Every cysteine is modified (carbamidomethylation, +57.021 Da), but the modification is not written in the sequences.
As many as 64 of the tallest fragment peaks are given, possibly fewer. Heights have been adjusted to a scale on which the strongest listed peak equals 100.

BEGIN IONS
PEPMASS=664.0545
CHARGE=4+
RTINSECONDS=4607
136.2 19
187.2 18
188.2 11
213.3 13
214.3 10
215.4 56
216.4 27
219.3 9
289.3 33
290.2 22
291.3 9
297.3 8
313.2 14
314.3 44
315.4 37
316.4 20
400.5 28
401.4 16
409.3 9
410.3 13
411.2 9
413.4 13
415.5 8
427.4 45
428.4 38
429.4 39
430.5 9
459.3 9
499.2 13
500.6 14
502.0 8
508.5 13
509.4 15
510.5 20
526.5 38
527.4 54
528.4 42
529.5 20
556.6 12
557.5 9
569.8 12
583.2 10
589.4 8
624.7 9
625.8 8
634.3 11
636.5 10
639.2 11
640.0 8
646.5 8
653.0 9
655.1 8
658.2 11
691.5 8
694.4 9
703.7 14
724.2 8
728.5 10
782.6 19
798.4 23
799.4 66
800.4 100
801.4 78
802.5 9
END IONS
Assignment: none found

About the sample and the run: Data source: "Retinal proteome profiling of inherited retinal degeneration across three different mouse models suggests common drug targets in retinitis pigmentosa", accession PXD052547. organism=Mus musculus. Sample details: material: retina; genotype: RhoP23H/WT heterozygous; health: retinitis pigmentosa model (autosomal dominant). Protein digestion was performed with trypsin. Instrument: Orbitrap Fusion Lumos (fragmentation by HCD). Fragment m/z values are accurate only to about 0.5.